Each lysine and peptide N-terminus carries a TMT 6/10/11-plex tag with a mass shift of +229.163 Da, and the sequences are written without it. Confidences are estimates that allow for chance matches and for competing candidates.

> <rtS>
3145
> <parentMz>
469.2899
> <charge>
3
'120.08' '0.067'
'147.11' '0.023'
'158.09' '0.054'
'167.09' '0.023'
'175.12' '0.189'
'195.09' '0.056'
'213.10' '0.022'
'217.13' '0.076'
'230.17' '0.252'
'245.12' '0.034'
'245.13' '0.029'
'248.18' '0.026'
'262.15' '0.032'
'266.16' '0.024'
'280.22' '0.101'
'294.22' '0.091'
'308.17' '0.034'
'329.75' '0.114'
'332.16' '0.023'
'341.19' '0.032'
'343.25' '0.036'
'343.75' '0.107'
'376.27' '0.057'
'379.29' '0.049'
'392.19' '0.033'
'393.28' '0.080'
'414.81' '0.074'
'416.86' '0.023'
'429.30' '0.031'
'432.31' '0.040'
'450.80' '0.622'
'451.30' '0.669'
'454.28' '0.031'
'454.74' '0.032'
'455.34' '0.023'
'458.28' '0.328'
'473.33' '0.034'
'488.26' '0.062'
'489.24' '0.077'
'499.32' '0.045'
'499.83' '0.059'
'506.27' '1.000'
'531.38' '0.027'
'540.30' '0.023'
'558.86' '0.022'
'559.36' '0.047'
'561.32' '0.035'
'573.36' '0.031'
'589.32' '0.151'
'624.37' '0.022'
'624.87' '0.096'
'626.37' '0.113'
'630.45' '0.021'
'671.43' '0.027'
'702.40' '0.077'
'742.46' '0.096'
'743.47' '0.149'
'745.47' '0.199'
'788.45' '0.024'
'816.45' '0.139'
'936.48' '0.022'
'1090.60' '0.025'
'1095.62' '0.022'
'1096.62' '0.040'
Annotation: y1 +R at 175.12, y2 +S at 262.15, y4 +PF at 506.27, b1^2+ +K at 294.22, b2^2+ +V at 343.75, b3^2+ +V at 393.28, b4^2+ +D at 450.80, b5^2+ +P at 499.32, y1-NH3 at 158.09, y2-NH3 at 245.12, y3-NH3 at 392.19, y4-H2O at 488.26, y4-NH3 at 489.24, y4-NH3^2+ at 245.13, int PFS at 332.16, Imm-F at 120.08, whole tag at 230.17, b4^2+ 13C at 451.30
Interpretation: KVVDPFSR
Est. probability: 99%
Could also be: n/a
Mods: only the fixed ones | Calculated mass: 1404.8495 Da | Protein: Small ribosomal subunit protein eS1 (RpS3A, P55830) | Location: 20-27 | Taxon: Drosophila melanogaster | Measured neutral mass: 1404.848 Da

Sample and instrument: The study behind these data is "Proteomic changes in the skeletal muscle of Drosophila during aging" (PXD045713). Organism(s): Drosophila melanogaster. Experimental condition: run type: fraction series; strain: w1118; material: thorax (skeletal muscle), male; mixed conditions: age 1 week and 8 weeks; fraction: 5. Protease used: trypsin. How were the spectra acquired? On Orbitrap Fusion, using HCD.